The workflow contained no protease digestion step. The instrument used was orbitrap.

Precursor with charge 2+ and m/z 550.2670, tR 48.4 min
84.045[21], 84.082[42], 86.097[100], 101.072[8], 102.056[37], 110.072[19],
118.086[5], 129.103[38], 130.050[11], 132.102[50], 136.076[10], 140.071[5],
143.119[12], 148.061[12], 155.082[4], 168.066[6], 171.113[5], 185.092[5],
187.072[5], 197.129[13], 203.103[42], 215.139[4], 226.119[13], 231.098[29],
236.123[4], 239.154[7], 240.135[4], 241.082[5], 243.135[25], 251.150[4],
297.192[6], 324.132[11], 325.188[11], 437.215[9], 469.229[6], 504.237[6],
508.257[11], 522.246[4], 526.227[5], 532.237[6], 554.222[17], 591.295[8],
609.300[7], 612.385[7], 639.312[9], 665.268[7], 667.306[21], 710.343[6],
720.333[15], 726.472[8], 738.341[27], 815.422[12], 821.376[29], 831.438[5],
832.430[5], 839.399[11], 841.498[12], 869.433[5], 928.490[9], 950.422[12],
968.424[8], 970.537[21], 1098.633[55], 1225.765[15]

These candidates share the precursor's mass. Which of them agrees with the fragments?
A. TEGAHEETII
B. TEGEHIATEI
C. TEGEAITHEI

B, peptide TEGEHIATEI. Match counts for b and y ions: 4 for A, 8 for B and 5 for C.

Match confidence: almost certain, 99%
Interpreted peaks: [(84.045, "immonium E-H2O"), (86.097, "immonium L/I"), (102.056, "immonium E"), (110.072, "immonium H"), (132.102, "y1"), (187.072, "int(EG)"), (203.103, "a2"), (231.098, "b2"), (243.135, "y2-H2O"), (251.150, "int(HI)"), (324.132, "int(GEH)"), (437.215, "int(GEHI)"), (526.227, "a5"), (554.222, "b5"), (639.312, "a6"), (667.306, "b6"), (710.343, "a7"), (720.333, "b7-H2O"), (738.341, "b7"), (821.376, "b8-H2O"), (839.399, "b8"), (869.433, "y8"), (950.422, "b9-H2O"), (968.424, "b9")]